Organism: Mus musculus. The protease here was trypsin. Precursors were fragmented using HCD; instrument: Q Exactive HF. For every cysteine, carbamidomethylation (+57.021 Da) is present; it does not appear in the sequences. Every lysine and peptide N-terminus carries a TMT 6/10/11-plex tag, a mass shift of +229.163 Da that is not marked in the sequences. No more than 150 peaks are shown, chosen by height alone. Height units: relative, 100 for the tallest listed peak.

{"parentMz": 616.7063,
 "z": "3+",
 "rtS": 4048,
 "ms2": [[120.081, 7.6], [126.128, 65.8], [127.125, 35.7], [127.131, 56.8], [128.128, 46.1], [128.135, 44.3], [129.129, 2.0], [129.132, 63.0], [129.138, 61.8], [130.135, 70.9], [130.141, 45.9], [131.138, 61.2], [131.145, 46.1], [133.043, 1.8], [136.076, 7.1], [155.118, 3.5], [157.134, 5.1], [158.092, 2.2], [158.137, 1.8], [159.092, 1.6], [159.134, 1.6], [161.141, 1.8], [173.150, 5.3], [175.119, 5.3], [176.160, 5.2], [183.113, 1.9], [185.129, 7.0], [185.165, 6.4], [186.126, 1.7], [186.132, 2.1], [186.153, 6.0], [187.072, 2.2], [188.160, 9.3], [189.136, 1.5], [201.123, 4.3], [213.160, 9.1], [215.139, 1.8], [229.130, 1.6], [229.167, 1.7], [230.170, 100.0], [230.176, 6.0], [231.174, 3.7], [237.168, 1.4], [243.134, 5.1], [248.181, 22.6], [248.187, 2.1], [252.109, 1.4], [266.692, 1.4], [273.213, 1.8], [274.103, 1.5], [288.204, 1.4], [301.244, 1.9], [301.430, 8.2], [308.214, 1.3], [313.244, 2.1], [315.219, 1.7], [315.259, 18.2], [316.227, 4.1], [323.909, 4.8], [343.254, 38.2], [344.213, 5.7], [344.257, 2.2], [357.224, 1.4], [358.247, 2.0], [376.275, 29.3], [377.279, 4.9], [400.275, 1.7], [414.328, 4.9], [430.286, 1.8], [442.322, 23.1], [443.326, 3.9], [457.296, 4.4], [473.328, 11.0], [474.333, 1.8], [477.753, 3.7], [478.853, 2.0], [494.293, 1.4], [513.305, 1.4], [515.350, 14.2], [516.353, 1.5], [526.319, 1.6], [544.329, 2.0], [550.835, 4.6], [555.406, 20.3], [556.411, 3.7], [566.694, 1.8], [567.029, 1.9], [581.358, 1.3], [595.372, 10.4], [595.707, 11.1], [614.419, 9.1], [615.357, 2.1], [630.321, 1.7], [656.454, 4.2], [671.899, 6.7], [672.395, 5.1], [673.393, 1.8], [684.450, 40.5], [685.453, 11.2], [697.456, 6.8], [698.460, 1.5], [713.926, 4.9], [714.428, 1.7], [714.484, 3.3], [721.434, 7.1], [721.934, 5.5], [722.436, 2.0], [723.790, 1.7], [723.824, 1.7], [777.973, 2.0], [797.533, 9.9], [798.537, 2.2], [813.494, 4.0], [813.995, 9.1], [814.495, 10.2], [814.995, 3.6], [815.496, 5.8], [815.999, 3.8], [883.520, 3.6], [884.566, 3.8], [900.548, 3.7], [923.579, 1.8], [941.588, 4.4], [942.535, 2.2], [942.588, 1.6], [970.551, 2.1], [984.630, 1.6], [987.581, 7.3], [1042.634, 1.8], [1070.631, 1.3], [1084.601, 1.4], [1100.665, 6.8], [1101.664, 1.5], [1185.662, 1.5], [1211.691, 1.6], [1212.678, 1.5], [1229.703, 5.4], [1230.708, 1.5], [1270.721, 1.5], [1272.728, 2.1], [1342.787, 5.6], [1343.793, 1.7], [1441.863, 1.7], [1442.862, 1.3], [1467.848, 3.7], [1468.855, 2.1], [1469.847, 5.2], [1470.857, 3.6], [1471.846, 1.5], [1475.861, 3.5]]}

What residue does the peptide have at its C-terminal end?
Lysine [K].

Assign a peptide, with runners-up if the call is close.
1) LVLELSGEM[+15.9949]VRK (confidence 99%)

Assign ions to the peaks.
y1	376.275
y2²⁺	266.692
y3²⁺	316.227
b1	343.254
b2	442.322
b3	555.406
b4	684.450
b5	797.533
b6	884.566
b7	941.588
b8	1070.631
y2-NH3	515.350
y3-NH3	614.419
y4-CH4SO	714.484
y6-CH4SO	900.548
y7-CH4SO	987.581
y8-CH4SO	1100.665
y9-CH4SO	1229.703
y10-CH4SO	1342.787
y11-CH4SO	1441.863
b7-H2O	923.579
a1	315.259
a2	414.328
a4	656.454
a8	1042.634
parent-CH4SO³⁺	595.372
int SGE	274.103
whole tag	230.170
reporter ion	126.128
reporter ion	127.125
reporter ion	127.131
reporter ion	128.128
reporter ion	128.135
reporter ion	129.129
reporter ion	129.132
reporter ion	129.138
reporter ion	130.135
reporter ion	130.141
reporter ion	131.138
reporter ion	131.145
whole tag 13C	231.174
b1 13C	344.257
y1 13C	377.279
b2 13C	443.326
y2-NH3 13C	516.353
b3 13C	556.411
parent-CH4SO³⁺ 13C	595.707
b4 13C	685.453
b5 13C	798.537
b7 13C	942.588
y8-CH4SO 13C	1101.664
y9-CH4SO 13C	1230.708
y10-CH4SO 13C	1343.793
y11-CH4SO 13C	1442.862

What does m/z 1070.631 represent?
Ion b8 is the peak at m/z 1070.631: the first 8 residues (LVLELSGE), charge 1+.

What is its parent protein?
NADH dehydrogenase [ubiquinone] iron-sulfur protein 2, mitochondrial (Ndufs2, Q91WD5), residues 97 to 108.

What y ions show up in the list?
y1, y2 and y3.